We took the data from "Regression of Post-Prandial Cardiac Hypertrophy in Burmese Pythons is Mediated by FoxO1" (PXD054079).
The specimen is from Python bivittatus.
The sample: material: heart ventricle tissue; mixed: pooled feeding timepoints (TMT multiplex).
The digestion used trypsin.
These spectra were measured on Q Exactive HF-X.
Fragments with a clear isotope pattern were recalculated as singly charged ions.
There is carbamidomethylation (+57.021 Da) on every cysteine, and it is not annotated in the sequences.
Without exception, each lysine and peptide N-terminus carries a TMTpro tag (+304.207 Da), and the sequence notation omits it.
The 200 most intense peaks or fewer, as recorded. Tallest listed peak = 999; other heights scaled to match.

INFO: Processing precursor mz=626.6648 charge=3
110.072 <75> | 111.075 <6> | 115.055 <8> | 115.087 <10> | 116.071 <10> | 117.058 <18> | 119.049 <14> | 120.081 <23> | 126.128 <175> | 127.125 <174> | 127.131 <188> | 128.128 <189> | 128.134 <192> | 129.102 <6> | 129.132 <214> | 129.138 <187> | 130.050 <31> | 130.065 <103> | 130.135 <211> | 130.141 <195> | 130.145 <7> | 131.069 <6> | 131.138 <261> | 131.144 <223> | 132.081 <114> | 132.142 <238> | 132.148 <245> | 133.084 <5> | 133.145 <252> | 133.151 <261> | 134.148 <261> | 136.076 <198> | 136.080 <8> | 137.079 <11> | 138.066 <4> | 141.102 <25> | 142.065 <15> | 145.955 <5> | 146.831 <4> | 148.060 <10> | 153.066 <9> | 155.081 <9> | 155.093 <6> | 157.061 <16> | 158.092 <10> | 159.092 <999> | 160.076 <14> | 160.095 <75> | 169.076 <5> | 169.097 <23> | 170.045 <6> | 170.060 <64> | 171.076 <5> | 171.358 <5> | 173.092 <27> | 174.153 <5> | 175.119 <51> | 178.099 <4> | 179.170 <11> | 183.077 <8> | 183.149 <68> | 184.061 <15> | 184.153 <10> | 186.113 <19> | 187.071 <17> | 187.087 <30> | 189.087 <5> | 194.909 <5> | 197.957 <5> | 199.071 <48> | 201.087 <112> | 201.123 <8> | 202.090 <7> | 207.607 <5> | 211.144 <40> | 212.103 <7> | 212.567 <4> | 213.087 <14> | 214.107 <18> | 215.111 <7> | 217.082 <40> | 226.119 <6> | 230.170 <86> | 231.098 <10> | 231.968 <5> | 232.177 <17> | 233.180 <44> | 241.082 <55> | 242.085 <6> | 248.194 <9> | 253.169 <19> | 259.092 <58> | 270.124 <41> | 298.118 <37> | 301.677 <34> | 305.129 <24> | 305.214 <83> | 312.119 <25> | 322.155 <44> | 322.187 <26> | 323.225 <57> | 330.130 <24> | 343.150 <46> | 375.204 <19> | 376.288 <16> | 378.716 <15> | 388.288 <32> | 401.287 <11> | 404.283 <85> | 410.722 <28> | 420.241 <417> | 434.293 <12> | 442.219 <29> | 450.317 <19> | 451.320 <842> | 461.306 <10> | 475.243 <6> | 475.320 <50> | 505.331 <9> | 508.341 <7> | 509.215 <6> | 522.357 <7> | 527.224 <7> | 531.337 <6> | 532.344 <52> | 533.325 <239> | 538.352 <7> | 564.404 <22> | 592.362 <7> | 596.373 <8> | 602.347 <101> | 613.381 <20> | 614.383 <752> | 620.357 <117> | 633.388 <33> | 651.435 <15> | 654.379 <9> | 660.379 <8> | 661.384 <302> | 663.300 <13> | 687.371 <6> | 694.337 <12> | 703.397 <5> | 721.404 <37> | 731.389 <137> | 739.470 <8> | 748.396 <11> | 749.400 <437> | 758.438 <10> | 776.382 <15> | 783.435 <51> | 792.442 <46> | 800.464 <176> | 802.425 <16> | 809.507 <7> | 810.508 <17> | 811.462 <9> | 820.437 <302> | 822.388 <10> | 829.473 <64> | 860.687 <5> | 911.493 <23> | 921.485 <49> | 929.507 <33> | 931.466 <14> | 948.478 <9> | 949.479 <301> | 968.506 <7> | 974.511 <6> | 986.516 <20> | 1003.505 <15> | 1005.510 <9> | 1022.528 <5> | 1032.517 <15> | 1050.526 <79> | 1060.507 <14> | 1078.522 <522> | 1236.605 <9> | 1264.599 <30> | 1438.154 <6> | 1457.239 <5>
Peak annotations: 451.32 = y1 +K | 614.38 = y2 +Y | 800.46 = y3 +W | 929.51 = y4 +E | 420.24 = b1 +N[+0.9840] | 533.33 = b2 +I | 620.36 = b3 +S | 749.40 = b4 +E | 820.44 = b5 +A | 949.48 = b6 +E | 1078.52 = b7 +E | 1264.60 = b8 +W | 434.29 = y1-17 | 596.37 = y2-18 | 783.44 = y3-17 | 911.49 = y4-18 | 602.35 = b3-18 | 731.39 = b4-18 | 802.43 = b5-18 | 931.47 = b6-18 | 1060.51 = b7-18 | 505.33 = a2 | 592.36 = a3 | 721.40 = a4 | 792.44 = a5 | 921.49 = a6 | 1050.53 = a7 | 1236.61 = a8 | 173.09 = internal EA-28 | 183.08 = internal EA-18 | 189.09 = internal SE-28 | 199.07 = internal SE-18 | 201.09 = internal EA | 201.12 = internal IS | 217.08 = internal SE | 231.10 = internal EE-28 | 241.08 = internal EE-18 | 259.09 = internal EE | 312.12 = internal EAE-18 | 330.13 = internal EAE | 136.08 = imm. Y | 159.09 = imm. W | 305.21 = intact tag | 126.13 = reporter | 127.13 = reporter | 127.13 = reporter | 128.13 = reporter | 128.13 = reporter | 129.13 = reporter | 129.14 = reporter | 130.14 = reporter | 130.14 = reporter | 130.15 = reporter | 131.14 = reporter | 131.14 = reporter | 132.14 = reporter | 132.15 = reporter | 133.15 = reporter | 133.15 = reporter | 134.15 = reporter | 137.08 = imm. Y iso1 | 160.10 = imm. W iso1 | 202.09 = internal EA iso1 | 242.09 = internal EE-18 iso1
Proposed sequence: N[+0.9840]ISEAEEWYK [almost certain]
PTMs: deamidation on N1; Calculated monoisotopic mass: 1876.9704 Da; Precursor error: +1.2 ppm; Explained intensity: 79%; Backbone bonds with an ion: 9 of 9; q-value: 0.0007